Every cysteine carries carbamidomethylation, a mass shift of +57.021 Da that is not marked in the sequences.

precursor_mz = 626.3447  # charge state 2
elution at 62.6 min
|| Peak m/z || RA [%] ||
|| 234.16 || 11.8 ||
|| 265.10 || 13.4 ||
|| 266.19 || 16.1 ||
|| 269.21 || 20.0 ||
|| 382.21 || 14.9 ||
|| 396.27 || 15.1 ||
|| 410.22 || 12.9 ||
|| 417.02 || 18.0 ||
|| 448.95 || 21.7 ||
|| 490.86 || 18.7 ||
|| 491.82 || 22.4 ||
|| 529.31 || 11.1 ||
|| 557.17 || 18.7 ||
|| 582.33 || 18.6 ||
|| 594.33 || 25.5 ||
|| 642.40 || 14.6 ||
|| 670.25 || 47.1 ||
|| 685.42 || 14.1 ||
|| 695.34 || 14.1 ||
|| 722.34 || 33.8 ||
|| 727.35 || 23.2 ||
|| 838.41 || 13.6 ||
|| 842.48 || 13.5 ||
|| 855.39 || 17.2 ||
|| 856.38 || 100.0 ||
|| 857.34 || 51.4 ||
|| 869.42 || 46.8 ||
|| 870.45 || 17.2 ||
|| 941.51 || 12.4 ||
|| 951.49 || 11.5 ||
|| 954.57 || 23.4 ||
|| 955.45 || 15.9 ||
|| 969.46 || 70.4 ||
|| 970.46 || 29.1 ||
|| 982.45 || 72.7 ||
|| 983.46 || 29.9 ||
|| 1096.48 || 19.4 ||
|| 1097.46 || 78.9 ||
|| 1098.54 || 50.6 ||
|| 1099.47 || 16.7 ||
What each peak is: {"396.27": "y3 +LQK(+8)", "582.33": "y5 +GE", "695.34": "y6 +L", "842.48": "y7 +F", "410.22": "b3 +R(+10)NE", "557.17": "b4 +F", "670.25": "b5 +L", "727.35": "b6 +G", "856.38": "b7 +E", "969.46": "b8 +L", "1097.46": "b9 +Q", "265.10": "y2-H2O", "266.19": "y2-NH3", "838.41": "b7-H2O", "951.49": "b8-H2O", "382.21": "a3", "529.31": "a4", "941.51": "a8", "857.34": "b7 iso1", "970.46": "b8 iso1", "1098.54": "b9 iso1"}
Candidate: R(+10)NEFLGELQK(+8) [almost certain]
Explained intensity: 58%
Neutral mass: 1250.675 Da

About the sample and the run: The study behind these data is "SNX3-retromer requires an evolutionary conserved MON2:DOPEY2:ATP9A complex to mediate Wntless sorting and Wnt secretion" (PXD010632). The material is from Homo sapiens. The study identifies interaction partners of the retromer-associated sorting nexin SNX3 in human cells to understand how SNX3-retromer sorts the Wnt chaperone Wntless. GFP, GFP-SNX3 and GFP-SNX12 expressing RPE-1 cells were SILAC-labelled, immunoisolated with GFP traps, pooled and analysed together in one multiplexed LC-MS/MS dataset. Sample conditions: strain: RPE-1; material: cell lysate; extract: GFP nanotrap immunoprecipitation; silac channels: GFP (light), GFP-SNX3 (medium), GFP-SNX12 (heavy). enzyme=trypsin. Run on LTQ Orbitrap Velos, fragmented with CID. Expect fragment mass errors of up to 0.5 m/z.